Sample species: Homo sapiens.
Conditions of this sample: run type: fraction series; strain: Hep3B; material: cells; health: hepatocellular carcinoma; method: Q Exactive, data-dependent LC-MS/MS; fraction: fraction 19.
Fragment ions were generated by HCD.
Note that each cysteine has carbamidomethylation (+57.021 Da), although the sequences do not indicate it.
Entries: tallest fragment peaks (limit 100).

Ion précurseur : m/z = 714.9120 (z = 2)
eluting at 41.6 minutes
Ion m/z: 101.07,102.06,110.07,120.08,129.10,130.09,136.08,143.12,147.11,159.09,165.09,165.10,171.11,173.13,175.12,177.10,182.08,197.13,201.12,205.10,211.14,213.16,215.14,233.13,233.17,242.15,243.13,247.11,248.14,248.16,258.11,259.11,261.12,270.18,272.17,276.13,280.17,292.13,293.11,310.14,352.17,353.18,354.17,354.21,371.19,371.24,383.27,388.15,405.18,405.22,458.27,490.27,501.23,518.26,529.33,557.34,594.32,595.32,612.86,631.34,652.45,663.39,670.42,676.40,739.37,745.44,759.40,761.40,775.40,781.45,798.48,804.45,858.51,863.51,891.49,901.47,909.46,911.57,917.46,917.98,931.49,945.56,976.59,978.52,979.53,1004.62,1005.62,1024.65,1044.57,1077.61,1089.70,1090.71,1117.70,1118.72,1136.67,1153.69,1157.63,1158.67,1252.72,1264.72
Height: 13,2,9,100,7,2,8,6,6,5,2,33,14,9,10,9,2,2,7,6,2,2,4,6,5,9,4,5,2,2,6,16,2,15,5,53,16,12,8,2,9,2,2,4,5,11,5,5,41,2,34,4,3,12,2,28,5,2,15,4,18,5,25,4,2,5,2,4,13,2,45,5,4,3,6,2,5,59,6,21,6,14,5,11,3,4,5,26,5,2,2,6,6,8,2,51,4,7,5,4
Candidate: FQEILQIVSPVR
Est. probability: 99%
Not ruled out: none in contention
Modified residues: none | Formula: C66H109N17O18 | Precursor mass error: -2.9 ppm | From protein: Protein MON2 homolog (MON2, Q7Z3U7) | Organism: Homo sapiens | Neutral mass: 1427.809 Da | Order taken from the database: F1-Q2, P10-V11
Interpreted peaks: y1 175.12 | y3 371.24 | y4 458.27 | y5 557.34 | y6 670.42 | y7 798.48 | y8 911.57 | y9 1024.65 | y10 1153.69 | b2 276.13 | b3 405.18 | b4 518.26 | b5 631.34 | b6 759.40 | y3-NH3 354.21 | y7-NH3 781.45 | y10-NH3 1136.67 | y11-NH3 1264.72 | b2-NH3 259.11 | b3-NH3 388.15 | b4-NH3 501.23 | a2 248.14 | a4 490.27 | int. PV 197.13 | int. IV 213.16 | int. EI-CO 215.14 | int. LQ 242.15 | int. EI 243.13 | int. QE 258.11 | int. QEI 371.19 | Q immonium 101.07 | E immonium 102.06 | F immonium 120.08